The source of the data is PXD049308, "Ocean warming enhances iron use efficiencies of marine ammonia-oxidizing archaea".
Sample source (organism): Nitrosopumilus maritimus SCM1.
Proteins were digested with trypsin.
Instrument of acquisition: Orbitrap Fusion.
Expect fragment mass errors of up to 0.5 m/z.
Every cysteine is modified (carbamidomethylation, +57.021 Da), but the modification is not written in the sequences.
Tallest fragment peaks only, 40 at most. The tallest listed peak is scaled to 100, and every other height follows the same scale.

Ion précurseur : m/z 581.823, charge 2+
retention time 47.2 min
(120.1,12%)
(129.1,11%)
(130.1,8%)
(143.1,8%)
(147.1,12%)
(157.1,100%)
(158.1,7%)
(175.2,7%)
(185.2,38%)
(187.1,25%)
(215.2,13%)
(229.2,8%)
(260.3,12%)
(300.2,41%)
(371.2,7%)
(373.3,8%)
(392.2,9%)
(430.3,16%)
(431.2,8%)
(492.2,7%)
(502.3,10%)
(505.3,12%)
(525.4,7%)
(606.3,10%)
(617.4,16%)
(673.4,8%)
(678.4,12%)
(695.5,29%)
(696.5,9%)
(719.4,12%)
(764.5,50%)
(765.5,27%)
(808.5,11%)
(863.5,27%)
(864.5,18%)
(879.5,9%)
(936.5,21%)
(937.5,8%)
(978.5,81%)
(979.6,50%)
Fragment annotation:
* 157.1 = a2
* 978.5 = y8
* 979.6 = y8 M+1
* 764.5 = y6
* 300.2 = b3
* 185.2 = b2
* 765.5 = y6 M+1
* 863.5 = y7
* 864.5 = y7 M+1
* 617.4 = y5
* 120.1 = imm(F)
* 260.3 = y2
* 147.1 = y1
* 129.1 = y1-H2O
* 502.3 = y4
* 373.3 = y3
* 371.2 = a4
Peptide call: ALDVFDELLK
Confidence in the match: 99%
Modifications: none
Calculated mass: 1161.6281 Da
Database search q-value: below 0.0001
Organism: Nitrosopumilus maritimus
Neutral mass: 1161.631 Da